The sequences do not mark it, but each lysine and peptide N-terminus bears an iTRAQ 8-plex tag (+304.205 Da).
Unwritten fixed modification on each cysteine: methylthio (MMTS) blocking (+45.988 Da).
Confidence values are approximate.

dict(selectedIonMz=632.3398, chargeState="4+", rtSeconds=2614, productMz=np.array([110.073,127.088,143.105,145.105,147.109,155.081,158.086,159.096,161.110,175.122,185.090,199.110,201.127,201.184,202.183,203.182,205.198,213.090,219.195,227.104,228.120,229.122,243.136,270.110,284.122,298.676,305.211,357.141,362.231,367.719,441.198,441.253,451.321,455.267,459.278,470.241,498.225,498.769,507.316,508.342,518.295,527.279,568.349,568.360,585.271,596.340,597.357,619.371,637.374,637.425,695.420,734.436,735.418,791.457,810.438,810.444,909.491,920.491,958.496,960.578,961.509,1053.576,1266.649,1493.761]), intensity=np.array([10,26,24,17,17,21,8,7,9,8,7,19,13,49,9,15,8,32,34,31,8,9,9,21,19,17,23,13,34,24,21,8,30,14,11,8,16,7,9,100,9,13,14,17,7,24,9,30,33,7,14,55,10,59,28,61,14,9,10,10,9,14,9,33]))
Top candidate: GPHVDVSGPDIDIEGPEGK
Confidence: 0.99
Alternative assignments: -
Calculated monoisotopic mass: 2525.3223 Da; Precursor error: +3.1 ppm; Matched intensity: 60%; Backbone bonds with an ion: 15 of 18; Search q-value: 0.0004; Protein: Neuroblast differentiation-associated protein AHNAK (AHNAK, Q09666); Protein positions: 2417-2435; Precursor neutral mass: 2525.330 Da; Order not shown by the fragments: P9-D12
Interpreted peaks:
ion	m/z
imm H	110.073
internal GP	155.081
internal PE	227.104
internal GPD	270.110
internal EGP	284.122
b3++	298.676
cleaved tag	305.211
internal SGPD	357.141
b1	362.231
y4++	367.719
internal PDID	441.198
y1	451.321
b6++	455.267
b2	459.278
b7++	498.769
y2	508.342
b8++	527.279
a3	568.349
b3	596.340
y3-H2O	619.371
y3	637.374
b4	695.420
y4	734.436
y5	791.457
b5	810.444
y6	920.491
b8	1053.576
b12	1493.761

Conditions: Organism: Homo sapiens. Experimental condition: strain: Calu-3; material: cells. Protease: trypsin. Which instrument? TripleTOF 5600.